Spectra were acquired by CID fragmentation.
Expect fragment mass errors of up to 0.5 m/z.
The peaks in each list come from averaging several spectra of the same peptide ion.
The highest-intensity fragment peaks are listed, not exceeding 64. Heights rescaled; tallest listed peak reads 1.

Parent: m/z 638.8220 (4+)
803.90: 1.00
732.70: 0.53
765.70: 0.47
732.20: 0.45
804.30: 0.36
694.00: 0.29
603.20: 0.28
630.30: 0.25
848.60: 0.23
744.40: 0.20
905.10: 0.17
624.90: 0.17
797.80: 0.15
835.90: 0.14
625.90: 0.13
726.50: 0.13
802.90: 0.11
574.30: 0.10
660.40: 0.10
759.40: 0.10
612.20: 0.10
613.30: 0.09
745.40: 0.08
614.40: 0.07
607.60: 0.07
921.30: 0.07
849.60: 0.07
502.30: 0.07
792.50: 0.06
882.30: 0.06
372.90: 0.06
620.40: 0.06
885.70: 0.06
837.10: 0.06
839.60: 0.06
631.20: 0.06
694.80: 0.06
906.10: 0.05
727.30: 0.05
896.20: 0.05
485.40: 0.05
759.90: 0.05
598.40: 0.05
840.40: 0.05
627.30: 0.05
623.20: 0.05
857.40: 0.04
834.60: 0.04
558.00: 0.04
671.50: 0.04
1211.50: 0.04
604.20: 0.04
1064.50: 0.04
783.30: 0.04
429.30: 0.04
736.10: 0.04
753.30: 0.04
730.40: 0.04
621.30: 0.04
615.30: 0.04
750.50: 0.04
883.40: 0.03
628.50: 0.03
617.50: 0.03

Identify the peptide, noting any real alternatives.
GSDVDTHAVSLEKGEGLILEHSMK
Estimated confidence: near certain

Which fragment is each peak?
803.90 (y22³⁺), 732.20 (y20³⁺), 694.00 (y19³⁺), 848.60 (b17²⁺), 744.40 (y6), 905.10 (b18²⁺), 835.90 (y15²⁺), 802.90 (b23³⁺), 660.40 (y18³⁺), 745.40 (y6 13C), 502.30 (y4), 882.30 (b9), 885.70 (y16²⁺), 857.40 (y7), 671.50 (y12²⁺), 1211.50 (b12), 1064.50 (b11-H2O), 783.30 (b8), 736.10 (y13²⁺), 883.40 (b9 13C)

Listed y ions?
y4, y6, y7, y12, y13, y15, y16, y18, y19, y20 and y22.

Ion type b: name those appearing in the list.
b8, b9, b12, b17, b18 and b23.

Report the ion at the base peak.
It is y22³⁺ at m/z 803.90: the last 22 residues (DVDTHAVSLEKGEGLILEHSMK), charge 3+.